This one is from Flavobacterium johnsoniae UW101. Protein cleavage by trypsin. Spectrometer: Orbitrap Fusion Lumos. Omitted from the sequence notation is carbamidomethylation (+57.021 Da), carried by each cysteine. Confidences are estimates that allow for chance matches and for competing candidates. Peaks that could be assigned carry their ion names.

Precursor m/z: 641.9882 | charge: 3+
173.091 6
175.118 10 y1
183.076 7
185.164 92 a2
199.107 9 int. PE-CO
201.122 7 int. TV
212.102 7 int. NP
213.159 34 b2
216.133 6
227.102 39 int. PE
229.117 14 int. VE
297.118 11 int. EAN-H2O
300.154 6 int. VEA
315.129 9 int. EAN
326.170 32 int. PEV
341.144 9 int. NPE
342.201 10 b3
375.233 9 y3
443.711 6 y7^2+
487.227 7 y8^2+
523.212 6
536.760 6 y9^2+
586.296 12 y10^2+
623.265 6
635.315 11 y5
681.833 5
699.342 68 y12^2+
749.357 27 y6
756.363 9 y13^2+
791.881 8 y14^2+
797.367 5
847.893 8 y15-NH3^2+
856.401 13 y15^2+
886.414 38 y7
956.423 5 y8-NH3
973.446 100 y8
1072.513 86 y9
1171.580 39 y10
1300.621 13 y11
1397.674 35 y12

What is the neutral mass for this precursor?
With 1.00728 as the proton mass, (m/z − 1.00728) × 3 = 1922.943 Da.

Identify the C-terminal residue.
Arginine, written R.

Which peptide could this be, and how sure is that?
{"IVEANPEVVSHNMETVR": "confident"}

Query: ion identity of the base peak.
It is y8 at m/z 973.446: the last 8 residues (SHNMETVR), charge 1+.

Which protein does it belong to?
Lipoyl synthase (lipA, A5FNF9), residues 156 to 172.

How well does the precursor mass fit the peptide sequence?
m/z calculated: 641.9913. Resulting error: -4.8 ppm.